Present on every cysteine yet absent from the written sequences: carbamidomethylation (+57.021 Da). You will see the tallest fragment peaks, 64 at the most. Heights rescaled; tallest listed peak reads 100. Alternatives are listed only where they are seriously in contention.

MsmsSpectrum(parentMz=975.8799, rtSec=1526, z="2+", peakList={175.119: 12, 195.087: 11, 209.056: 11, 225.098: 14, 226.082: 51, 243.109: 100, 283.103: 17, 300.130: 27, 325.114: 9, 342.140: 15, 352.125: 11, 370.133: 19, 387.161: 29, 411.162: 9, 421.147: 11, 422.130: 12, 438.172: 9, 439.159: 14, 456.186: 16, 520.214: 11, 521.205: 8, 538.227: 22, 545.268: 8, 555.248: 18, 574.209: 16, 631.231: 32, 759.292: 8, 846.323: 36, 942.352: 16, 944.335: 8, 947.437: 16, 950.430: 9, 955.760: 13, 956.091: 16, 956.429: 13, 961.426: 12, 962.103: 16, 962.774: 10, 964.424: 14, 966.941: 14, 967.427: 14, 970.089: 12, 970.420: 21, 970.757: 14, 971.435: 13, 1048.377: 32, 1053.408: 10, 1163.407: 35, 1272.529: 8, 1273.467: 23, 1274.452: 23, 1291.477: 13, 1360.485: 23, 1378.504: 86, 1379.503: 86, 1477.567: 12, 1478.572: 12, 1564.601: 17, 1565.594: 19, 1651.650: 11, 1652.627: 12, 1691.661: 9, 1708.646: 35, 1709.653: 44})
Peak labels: 243.109: b2 | 1379.503: y13 isotope | 1378.504: y13 | 226.082: b2-NH3 | 1709.653: y17 isotope | 846.323: y8 | 1708.646: y17 | 1163.407: y11 | 1048.377: y10 | 631.231: y6 | 387.161: b4 | 300.130: b3 | 1360.485: y13-H2O | 1274.452: y12-NH3 | 1273.467: y12-H2O | 1565.594: y15 isotope | 370.133: b4-NH3 | 555.248: b6-H2O | 283.103: b3-NH3 | 1564.601: y15 | 574.209: y5 | 456.186: b5-H2O | 225.098: b2-H2O | 1291.477: y12 | 1478.572: y14 isotope | 1477.567: y14 | 195.087: internal GH | 411.162: internal GHSE | 759.292: y7
Likeliest peptide: NQGSSVSQDSDSQGHSEDS [very strong, 99%]
Mods: none | Formula: C72H111N25O39 | Calculated mass: 1949.7471 Da | Matched intensity: 67% | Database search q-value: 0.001 | Protein match: Filaggrin (FLG, P20930) | Species: Homo sapiens | Neutral mass: 1949.745 Da | Specificity: one end was not made by the enzyme

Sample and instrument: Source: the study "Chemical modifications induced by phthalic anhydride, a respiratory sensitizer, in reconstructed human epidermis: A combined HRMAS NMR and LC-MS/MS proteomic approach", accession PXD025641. In terms of species, the sample is from Homo sapiens. Sample details: material: reconstructed human epidermis. Proteolysis: trypsin. Mass spectrometer: Q Exactive HF.